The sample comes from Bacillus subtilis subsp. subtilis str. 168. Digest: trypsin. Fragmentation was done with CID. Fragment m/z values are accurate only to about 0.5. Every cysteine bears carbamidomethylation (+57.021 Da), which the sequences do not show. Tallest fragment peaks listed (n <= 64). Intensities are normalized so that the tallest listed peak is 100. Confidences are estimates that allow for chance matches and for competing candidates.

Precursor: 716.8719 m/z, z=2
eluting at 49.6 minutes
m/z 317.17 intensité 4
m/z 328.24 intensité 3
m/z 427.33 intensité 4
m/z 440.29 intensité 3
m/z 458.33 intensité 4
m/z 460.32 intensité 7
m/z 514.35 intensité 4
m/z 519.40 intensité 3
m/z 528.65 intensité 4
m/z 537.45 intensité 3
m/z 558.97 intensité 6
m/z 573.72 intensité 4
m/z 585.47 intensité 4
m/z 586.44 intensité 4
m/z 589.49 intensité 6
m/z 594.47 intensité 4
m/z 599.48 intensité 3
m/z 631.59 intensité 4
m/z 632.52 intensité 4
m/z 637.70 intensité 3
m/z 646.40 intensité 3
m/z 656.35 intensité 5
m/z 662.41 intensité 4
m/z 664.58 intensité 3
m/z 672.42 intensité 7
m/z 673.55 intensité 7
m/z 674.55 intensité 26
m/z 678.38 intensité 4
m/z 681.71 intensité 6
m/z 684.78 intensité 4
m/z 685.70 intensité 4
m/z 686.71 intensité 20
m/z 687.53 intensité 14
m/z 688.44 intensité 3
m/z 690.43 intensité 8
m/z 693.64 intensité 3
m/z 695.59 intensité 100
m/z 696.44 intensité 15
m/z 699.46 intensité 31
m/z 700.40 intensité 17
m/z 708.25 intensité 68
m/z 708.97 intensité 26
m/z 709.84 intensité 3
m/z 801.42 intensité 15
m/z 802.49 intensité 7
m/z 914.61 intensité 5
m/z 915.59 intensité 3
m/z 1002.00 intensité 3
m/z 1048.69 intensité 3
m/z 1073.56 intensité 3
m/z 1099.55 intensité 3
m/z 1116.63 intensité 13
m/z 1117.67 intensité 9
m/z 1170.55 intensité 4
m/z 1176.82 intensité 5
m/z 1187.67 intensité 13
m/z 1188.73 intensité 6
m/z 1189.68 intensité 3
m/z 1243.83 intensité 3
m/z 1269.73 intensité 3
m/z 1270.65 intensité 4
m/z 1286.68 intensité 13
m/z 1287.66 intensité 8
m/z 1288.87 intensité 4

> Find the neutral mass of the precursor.
The value is 1431.729 Da, the product of (m/z − 1.00728) and 2.

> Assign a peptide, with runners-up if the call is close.
[Carbamyl]-QRVSSAELSDAVK (90%)

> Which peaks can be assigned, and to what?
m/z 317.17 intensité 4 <unassigned>
m/z 328.24 intensité 3 <b2>
m/z 427.33 intensité 4 <b3>
m/z 440.29 intensité 3 <unassigned>
m/z 458.33 intensité 4 <unassigned>
m/z 460.32 intensité 7 <y9^2+>
m/z 514.35 intensité 4 <b4>
m/z 519.40 intensité 3 <y5>
m/z 528.65 intensité 4 <unassigned>
m/z 537.45 intensité 3 <unassigned>
m/z 558.97 intensité 6 <unassigned>
m/z 573.72 intensité 4 <unassigned>
m/z 585.47 intensité 4 <unassigned>
m/z 586.44 intensité 4 <unassigned>
m/z 589.49 intensité 6 <unassigned>
m/z 594.47 intensité 4 <unassigned>
m/z 599.48 intensité 3 <unassigned>
m/z 631.59 intensité 4 <unassigned>
m/z 632.52 intensité 4 <y6>
m/z 637.70 intensité 3 <unassigned>
m/z 646.40 intensité 3 <unassigned>
m/z 656.35 intensité 5 <unassigned>
m/z 662.41 intensité 4 <unassigned>
m/z 664.58 intensité 3 <unassigned>
m/z 672.42 intensité 7 <b6>
m/z 673.55 intensité 7 <unassigned>
m/z 674.55 intensité 26 <unassigned>
m/z 678.38 intensité 4 <unassigned>
m/z 681.71 intensité 6 <unassigned>
m/z 684.78 intensité 4 <unassigned>
m/z 685.70 intensité 4 <unassigned>
m/z 686.71 intensité 20 <unassigned>
m/z 687.53 intensité 14 <unassigned>
m/z 688.44 intensité 3 <unassigned>
m/z 690.43 intensité 8 <unassigned>
m/z 693.64 intensité 3 <unassigned>
m/z 695.59 intensité 100 <unassigned>
m/z 696.44 intensité 15 <unassigned>
m/z 699.46 intensité 31 <unassigned>
m/z 700.40 intensité 17 <unassigned>
m/z 708.25 intensité 68 <precursor-H2O^2+>
m/z 708.97 intensité 26 <unassigned>
m/z 709.84 intensité 3 <unassigned>
m/z 801.42 intensité 15 <b7>
m/z 802.49 intensité 7 <b7 iso1>
m/z 914.61 intensité 5 <b8>
m/z 915.59 intensité 3 <b8 iso1>
m/z 1002.00 intensité 3 <unassigned>
m/z 1048.69 intensité 3 <unassigned>
m/z 1073.56 intensité 3 <unassigned>
m/z 1099.55 intensité 3 <b10-NH3>
m/z 1116.63 intensité 13 <b10>
m/z 1117.67 intensité 9 <b10 iso1>
m/z 1170.55 intensité 4 <b11-NH3>
m/z 1176.82 intensité 5 <unassigned>
m/z 1187.67 intensité 13 <b11>
m/z 1188.73 intensité 6 <b11 iso1>
m/z 1189.68 intensité 3 <unassigned>
m/z 1243.83 intensité 3 <y12-H2O>
m/z 1269.73 intensité 3 <b12-NH3>
m/z 1270.65 intensité 4 <unassigned>
m/z 1286.68 intensité 13 <b12>
m/z 1287.66 intensité 8 <b12 iso1>
m/z 1288.87 intensité 4 <unassigned>

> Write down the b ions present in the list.
b2, b3, b4, b6, b7, b8, b10, b11 and b12.

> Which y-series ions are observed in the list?
y5, y6 and y9.

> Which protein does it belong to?
Redox-sensing transcriptional repressor Rex (rex, O05521), residues 32 to 44.